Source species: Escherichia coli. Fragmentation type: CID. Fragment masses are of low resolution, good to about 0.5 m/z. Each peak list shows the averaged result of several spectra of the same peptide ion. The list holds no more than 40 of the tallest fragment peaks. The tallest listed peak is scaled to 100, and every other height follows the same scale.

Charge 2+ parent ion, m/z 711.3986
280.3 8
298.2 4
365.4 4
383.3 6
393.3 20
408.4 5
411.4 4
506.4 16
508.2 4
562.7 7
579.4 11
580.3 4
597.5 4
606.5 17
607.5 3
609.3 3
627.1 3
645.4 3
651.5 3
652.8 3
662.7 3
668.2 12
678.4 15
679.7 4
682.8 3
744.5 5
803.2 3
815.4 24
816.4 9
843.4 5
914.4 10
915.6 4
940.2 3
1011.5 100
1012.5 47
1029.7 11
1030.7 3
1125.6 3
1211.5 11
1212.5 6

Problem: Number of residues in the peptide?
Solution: A total of 13 residues.

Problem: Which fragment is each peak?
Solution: 280.3 b3-H2O | 298.2 b3 | 383.3 a4 | 393.3 y3 or b4-H2O | 408.4 y7^2 | 411.4 b4 | 506.4 y9^2 | 562.7 y10^2 | 579.4 y5 | 580.3 y5+i | 606.5 y11^2 | 678.4 y6 | 744.5 b7 | 815.4 y7 | 816.4 y7+i | 843.4 b8 | 914.4 y8 or b9 | 1011.5 y9 | 1012.5 y9+i | 1029.7 b10 | 1030.7 b10+i | 1211.5 y11 | 1212.5 y11+i

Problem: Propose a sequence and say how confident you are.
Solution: PLSLPVHVADAFR, confident, 99%

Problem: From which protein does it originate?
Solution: Aminopeptidase N (pepN, P04825), residues 588 to 600.

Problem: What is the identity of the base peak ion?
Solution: mz=1011.5; ion=y9; description=the last 9 residues (PVHVADAFR), charge 1+

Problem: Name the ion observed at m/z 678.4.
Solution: Identity of m/z 678.4: y6 - the last 6 residues (VADAFR), charge 1+.

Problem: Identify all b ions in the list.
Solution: b3, b4, b7, b8 and b10.